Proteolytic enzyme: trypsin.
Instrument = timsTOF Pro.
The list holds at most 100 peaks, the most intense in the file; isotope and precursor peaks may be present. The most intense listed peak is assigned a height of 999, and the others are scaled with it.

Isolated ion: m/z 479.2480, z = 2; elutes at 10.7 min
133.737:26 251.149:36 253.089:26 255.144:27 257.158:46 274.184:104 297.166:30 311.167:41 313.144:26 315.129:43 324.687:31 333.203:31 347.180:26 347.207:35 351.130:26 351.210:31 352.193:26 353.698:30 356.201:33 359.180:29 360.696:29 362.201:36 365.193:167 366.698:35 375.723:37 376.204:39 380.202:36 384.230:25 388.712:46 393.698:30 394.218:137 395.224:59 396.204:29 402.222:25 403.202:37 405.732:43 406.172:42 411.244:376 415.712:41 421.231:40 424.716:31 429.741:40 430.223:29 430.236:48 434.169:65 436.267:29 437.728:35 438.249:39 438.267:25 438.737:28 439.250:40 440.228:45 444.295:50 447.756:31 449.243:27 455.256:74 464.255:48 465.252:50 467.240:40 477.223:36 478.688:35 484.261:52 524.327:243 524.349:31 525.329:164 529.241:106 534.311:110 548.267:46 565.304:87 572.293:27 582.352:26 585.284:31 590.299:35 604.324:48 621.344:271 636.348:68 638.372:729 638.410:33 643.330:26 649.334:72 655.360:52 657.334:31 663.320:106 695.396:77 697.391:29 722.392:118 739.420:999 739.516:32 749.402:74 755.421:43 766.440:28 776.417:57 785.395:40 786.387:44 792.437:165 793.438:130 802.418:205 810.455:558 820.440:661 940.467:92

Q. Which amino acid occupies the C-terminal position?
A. Residue: arginine (R).

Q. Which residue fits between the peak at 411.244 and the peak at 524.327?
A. The gap amounts to 113.083; the matching residue is leucine or isoleucine (L/I) at residue mass 113.084.

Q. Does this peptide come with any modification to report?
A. Yes, record oxidation on M1.

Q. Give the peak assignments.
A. y2 +VR at 274.184, y3 +H at 411.244, y4 +L at 524.327, y5 +N at 638.372, y6 +T at 739.420, y7 +A at 810.455, y7++ at 405.732, b4 at 434.169, y2-NH3 at 257.158, y3-NH3 at 394.218, y5-NH3 at 621.344, y6-NH3 at 722.392, y7-H2O at 792.437, b5-H2O at 529.241, a4 at 406.172, int. LH at 251.149, int. NLH at 365.193, y3-NH3 M+1 at 395.224, y4 M+1 at 525.329, y7-H2O M+1 at 793.438

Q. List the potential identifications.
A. M[+15.9949]ATNLHVR (prob. 99%)

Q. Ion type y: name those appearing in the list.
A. y2, y3, y4, y5, y6 and y7.

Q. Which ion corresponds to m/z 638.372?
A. The peak at m/z 638.372 is the ion y5, which here means the last 5 residues (NLHVR), charge 1+.

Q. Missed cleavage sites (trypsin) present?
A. No site was missed.

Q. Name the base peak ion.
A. Ion y6 is the peak at m/z 739.420: the last 6 residues (TNLHVR), charge 1+.